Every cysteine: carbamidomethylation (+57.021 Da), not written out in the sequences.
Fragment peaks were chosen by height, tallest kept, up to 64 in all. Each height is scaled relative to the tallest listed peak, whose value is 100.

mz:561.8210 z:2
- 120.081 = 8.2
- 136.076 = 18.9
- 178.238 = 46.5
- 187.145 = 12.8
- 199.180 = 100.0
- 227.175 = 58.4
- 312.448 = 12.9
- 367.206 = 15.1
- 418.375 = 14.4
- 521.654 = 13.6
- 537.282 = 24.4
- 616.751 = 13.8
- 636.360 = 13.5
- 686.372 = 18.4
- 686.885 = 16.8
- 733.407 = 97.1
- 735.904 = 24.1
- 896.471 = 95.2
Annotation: 537.28 y4; 636.36 y5; 733.41 y6; 367.21 y6++; 896.47 y7; 227.18 b2; 199.18 a2; 120.08 imm F; 136.08 imm Y
Best match: LIYPVGFWK
Probability correct: 99%
PTMs: none
Chemical formula: C59H83N11O11
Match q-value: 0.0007
Measured neutral mass: 1121.627 Da
Order not fixed by the main ion series: G6-K9

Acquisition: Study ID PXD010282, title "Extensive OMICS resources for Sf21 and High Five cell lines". Species listed for the study: Spodoptera frugiperda and Trichoplusia ni. Conditions of this sample: strain: High Five; material: cells; extract: tryptic peptides, high pH reversed-phase prefractionated; method: MaxQuant Andromeda peak list, HCD FTMS. The proteins underwent trypsin digestion. Fragment m/z values are singly charged equivalents where a charge could be assigned, and as recorded otherwise.